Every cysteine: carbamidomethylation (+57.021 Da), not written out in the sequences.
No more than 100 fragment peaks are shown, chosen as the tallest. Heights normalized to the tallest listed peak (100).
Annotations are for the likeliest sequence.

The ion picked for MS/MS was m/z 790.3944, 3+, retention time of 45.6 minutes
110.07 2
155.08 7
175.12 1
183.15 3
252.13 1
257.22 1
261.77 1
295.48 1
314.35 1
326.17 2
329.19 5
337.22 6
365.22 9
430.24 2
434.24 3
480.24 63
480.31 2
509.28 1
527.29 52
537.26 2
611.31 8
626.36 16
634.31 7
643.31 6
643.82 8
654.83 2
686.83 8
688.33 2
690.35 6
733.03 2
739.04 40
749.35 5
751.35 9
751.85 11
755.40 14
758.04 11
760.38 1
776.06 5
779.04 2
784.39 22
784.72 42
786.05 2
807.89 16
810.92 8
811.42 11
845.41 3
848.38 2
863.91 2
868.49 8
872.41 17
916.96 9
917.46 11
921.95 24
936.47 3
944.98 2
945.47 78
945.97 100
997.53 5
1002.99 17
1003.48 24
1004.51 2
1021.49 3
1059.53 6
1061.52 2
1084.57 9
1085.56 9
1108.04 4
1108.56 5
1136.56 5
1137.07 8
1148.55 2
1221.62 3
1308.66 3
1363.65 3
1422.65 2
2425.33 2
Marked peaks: 110.07 -> Imm-H | 155.08 -> b2 | 175.12 -> y1 | 252.13 -> b3 | 326.17 -> internal-PLD | 329.19 -> y3 | 337.22 -> a4 | 365.22 -> b4 | 430.24 -> y4 | 480.24 -> b5 | 509.28 -> y5-H2O | 527.29 -> y5 | 537.26 -> b6 | 611.31 -> y11²⁺ | 626.36 -> y6 | 634.31 -> b7 | 643.31 -> b13²⁺ | 643.82 -> b13²⁺ M+1 | 654.83 -> y12²⁺ | 686.83 -> b14²⁺ | 690.35 -> y13²⁺ | 739.04 -> y21³⁺ | 749.35 -> b8 | 751.35 -> b15²⁺ | 751.85 -> b15²⁺ M+1 | 755.40 -> y7 | 784.39 -> precursor-H2O³⁺ | 784.72 -> precursor-NH3³⁺ | 807.89 -> b16²⁺ | 810.92 -> y15²⁺ | 863.91 -> b17-NH3²⁺ | 868.49 -> y8 | 872.41 -> b17²⁺ | 916.96 -> y17²⁺ | 917.46 -> y17²⁺ M+1 | 921.95 -> b18²⁺ | 936.47 -> y18-H2O²⁺ | 945.47 -> y18²⁺ | 945.97 -> y18²⁺ M+1 | 997.53 -> y9 | 1002.99 -> y19²⁺ | 1003.48 -> y19²⁺ M+1 | 1059.53 -> y20²⁺ | 1061.52 -> b11 | 1084.57 -> y10 | 1108.04 -> y21²⁺ | 1136.56 -> y22²⁺ | 1137.07 -> y22²⁺ M+1 | 1148.55 -> b12 | 1221.62 -> y11 | 1308.66 -> y12
Top hit: PGPLDGPDLQASHSELQ[Deamidated]VPTPGR, 99%
Modified residues: deamidation on Q17
Theoretical neutral mass: 2368.1659 Da
Explained intensity: 90%
Bond coverage: 20 of 22
From protein: Protein VAC14 homolog (VAC14, Q08AM6)
Location: 480-502

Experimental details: Biological source: Homo sapiens. MS/MS fragmentation: HCD.